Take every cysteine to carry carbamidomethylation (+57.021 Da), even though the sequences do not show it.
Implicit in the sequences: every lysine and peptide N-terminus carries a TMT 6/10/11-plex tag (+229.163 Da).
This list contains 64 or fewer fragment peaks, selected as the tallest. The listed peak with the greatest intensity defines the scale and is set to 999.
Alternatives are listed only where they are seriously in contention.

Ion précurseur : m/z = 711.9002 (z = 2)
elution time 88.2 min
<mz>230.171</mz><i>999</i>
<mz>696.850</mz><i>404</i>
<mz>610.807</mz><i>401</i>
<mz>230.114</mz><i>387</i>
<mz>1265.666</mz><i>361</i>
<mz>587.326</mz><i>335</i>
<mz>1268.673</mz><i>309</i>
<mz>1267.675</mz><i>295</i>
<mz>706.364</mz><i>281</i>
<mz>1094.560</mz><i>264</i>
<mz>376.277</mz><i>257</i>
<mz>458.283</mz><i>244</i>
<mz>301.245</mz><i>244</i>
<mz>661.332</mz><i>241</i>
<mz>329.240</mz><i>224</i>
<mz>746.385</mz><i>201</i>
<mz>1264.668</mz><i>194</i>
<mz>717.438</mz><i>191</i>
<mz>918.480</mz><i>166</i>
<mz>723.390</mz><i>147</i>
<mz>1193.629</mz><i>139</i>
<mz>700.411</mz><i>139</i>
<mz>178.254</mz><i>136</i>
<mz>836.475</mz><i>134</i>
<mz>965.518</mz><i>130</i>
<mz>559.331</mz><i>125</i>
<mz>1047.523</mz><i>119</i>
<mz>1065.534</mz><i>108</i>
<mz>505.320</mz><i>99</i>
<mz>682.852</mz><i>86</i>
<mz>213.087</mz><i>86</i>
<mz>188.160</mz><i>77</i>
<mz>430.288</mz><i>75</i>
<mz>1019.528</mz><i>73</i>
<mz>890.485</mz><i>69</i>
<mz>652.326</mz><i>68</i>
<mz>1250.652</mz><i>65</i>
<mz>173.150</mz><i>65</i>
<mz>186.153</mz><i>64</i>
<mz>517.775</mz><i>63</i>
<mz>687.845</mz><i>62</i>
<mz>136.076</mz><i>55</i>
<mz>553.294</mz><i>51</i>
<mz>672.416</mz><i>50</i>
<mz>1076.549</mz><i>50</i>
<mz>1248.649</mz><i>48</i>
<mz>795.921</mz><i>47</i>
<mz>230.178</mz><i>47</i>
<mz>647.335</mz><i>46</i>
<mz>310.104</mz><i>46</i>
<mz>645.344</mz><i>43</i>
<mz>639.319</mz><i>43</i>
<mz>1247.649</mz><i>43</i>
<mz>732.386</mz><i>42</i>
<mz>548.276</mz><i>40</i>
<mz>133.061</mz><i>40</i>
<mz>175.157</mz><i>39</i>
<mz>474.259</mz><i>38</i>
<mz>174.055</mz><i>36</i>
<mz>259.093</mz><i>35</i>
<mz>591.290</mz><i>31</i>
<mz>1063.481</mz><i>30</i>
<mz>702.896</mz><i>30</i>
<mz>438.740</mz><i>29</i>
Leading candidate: VEELW[Dioxidation]EK (strong, 90%)
PTMs: dioxidation on W5 | Elemental formula: C59[13C]8H105N11[15N]2O20 | Calculated mass: 1421.7808 Da | Mass error: +3.6 ppm | Share of listed intensity explained: 47% | Backbone bonds with an ion: 6 of 6 | From protein: Aldehyde oxidase and xanthine dehydrogenase molybdopterin binding (Dhaf_3146, B8G1B6) | Location: 162-168 | Taxon: Desulfitobacterium hafniense | Observed mass: 1421.786 Da
Assignments:
230.171,tag ion
587.326,b3
706.364,y3-NH3
1094.560,y6
376.277,y1
458.283,b2
301.245,a1
329.240,b1
918.480,b5
723.390,y3
700.411,b4
836.475,y4
965.518,y5
559.331,a3
1047.523,b6
505.320,y2
430.288,a2
1019.528,a6
890.485,a5
672.416,a4
1076.549,y6-H2O
474.259,y5-H2O++
702.896,precursor-H2O++

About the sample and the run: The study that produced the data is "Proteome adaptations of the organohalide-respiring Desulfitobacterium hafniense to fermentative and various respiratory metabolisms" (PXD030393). The sample was taken from Desulfitobacterium hafniense DCB-2. Digestion was done with trypsin. The spectra come from Orbitrap Fusion Lumos, and fragmentation was by HCD.